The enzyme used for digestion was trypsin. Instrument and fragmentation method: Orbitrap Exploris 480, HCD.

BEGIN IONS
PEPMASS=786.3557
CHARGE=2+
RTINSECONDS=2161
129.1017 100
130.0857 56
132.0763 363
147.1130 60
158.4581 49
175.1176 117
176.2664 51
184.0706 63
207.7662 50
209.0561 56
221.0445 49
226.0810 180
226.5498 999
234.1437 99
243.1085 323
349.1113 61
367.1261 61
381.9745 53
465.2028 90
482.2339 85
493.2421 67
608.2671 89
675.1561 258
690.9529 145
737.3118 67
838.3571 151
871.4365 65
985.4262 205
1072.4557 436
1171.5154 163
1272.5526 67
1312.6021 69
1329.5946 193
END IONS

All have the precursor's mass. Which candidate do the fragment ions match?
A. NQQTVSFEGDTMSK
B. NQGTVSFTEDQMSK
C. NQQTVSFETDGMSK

Candidate B. Looking at matched b and y ions, we get 4 for A, 11 for B and 4 for C.

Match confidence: 99%
Labelled peaks: 147.1130 = y1 +K; 234.1437 = y2 +S; 493.2421 = y4 +QM; 608.2671 = y5 +D; 737.3118 = y6 +E; 838.3571 = y7 +T; 985.4262 = y8 +F; 1072.4557 = y9 +S; 1171.5154 = y10 +V; 1329.5946 = y12 +GT; 243.1085 = b2 +NQ; 129.1017 = y1-18; 130.0857 = y1-17; 226.0810 = b2-17; 482.2339 = b5-18